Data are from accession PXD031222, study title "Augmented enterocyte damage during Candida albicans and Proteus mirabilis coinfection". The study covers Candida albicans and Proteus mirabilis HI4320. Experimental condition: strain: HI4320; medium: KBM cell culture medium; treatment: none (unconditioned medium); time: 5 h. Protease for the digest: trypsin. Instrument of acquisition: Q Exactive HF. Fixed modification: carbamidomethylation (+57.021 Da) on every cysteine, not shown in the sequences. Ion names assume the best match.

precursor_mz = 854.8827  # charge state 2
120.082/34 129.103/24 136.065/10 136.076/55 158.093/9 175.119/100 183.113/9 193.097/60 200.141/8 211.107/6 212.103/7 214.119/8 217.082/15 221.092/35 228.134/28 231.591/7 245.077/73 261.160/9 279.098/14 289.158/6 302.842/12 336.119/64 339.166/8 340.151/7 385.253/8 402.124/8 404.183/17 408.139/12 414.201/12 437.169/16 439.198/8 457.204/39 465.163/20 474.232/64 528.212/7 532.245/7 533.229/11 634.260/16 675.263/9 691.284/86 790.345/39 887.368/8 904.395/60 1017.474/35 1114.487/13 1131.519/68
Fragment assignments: 136.076: imm. Y, 158.093: y1-NH3, 175.119: y1, 193.097: a2, 200.141: int. IN-CO, 214.119: int. NV, 217.082: int. DE-CO, 221.092: b2, 228.134: int. IN, 245.077: int. DE, 279.098: int. YD, 336.119: b3, 408.139: int. YDE, 437.169: a4, 457.204: y4-NH3, 465.163: b4, 474.232: y4, 634.260: y5, 675.263: b6-NH3, 691.284: y6, 790.345: y7, 887.368: y8-NH3, 904.395: y8, 1017.474: y9, 1114.487: y10-NH3, 1131.519: y10
Sequences that fit:
#1 GYDEINLNVGCPSDR: high
Mods: only the fixed ones; Share of listed intensity explained: 81%; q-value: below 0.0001; Source protein: tRNA-dihydrouridine(20/20a) synthase (dusA, B4EYI4); Position in protein: 104-118; Order not shown by the fragments: G1-Y2, P12-D14